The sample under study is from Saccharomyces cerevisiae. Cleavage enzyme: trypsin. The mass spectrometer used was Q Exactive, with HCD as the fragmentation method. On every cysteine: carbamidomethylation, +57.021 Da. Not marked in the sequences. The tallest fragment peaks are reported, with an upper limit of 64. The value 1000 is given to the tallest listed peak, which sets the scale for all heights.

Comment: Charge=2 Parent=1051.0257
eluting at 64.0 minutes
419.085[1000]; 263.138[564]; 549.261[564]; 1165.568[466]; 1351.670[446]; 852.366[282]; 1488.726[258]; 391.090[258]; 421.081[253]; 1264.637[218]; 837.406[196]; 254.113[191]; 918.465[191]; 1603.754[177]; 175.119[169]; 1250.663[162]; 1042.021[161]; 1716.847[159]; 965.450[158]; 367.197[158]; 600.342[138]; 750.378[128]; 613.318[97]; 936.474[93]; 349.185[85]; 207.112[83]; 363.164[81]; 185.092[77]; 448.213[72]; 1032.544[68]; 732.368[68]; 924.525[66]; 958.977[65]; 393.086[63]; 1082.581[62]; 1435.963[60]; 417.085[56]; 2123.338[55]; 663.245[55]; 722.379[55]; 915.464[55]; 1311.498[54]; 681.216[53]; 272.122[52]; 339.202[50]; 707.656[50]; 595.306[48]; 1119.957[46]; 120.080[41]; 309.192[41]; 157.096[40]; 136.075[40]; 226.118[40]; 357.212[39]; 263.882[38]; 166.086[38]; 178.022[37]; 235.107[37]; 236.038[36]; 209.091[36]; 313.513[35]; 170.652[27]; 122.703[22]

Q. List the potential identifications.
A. SPSILDHSVISISTDTGSER
Confidence: near certain, 99%
Also possible: none

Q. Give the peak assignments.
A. {"a2": 157.10, "y1": 175.12, "b2": 185.09, "b3-H2O": 254.11, "b3": 272.12, "b4-H2O": 367.20, "y4": 448.21, "y5": 549.26, "b6-H2O": 595.31, "b6": 613.32, "a7": 722.38, "b7-H2O": 732.37, "b7": 750.38, "b8": 837.41, "y8": 852.37, "y17^2+": 915.46, "b9-H2O": 918.47, "b9": 936.47, "y18^2+": 958.98, "y9": 965.45, "precursor-H2O^2+": 1042.02, "y11": 1165.57, "y12": 1264.64, "y13": 1351.67, "y14": 1488.73, "y15": 1603.75, "y16": 1716.85}

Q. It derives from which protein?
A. Dolichyl-diphosphooligosaccharide--protein glycosyltransferase subunit 3 (OST3, P48439), residues 142 to 161.

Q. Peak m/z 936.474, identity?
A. The ion b9 gives the peak at m/z 936.474; it corresponds to the first 9 residues (SPSILDHSV), charge 1+.